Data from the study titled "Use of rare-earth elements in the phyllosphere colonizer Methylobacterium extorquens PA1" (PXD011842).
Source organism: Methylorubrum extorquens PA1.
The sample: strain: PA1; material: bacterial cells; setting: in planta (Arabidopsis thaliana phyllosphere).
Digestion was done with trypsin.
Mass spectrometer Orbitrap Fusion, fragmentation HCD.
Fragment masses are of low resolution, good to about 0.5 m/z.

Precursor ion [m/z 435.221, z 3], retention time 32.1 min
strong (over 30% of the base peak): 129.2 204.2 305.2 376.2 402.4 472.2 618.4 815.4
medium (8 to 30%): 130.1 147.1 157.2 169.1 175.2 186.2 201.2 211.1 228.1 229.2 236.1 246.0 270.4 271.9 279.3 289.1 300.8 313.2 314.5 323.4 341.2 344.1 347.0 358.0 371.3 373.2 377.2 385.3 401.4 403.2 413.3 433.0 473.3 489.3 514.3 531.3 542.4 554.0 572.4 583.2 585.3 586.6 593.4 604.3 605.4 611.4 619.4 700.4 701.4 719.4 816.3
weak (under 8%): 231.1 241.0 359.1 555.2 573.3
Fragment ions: y1 +K = 147.1 | y2 +G = 204.2 | y3 +T = 305.2 | y4 +A = 376.2 | y5 +L = 489.3 | y6 +D = 604.3 | y7 +D = 719.4 | b2 +AR = 228.1 | b4 +ED = 472.2 | b5 +L = 585.3 | b6 +D = 700.4 | b7 +D = 815.4 | y1-H2O = 129.2 | y2-H2O = 186.2 | b2-NH3 = 211.1 | y4 iso1 = 377.2 | b4 iso1 = 473.3 | y6 iso1 = 605.4 | b7 iso1 = 816.3
Sequence: AREDLDDLATGK - secure
Mods: none
Molecular formula: C53H90N16O22
Intensity explained: 49%
Cleavages seen: 9 of 11
Taxon: Methylorubrum extorquens
Observed mass: 1302.641 Da
Residues whose order the peaks leave open: A1-R2, E3-D4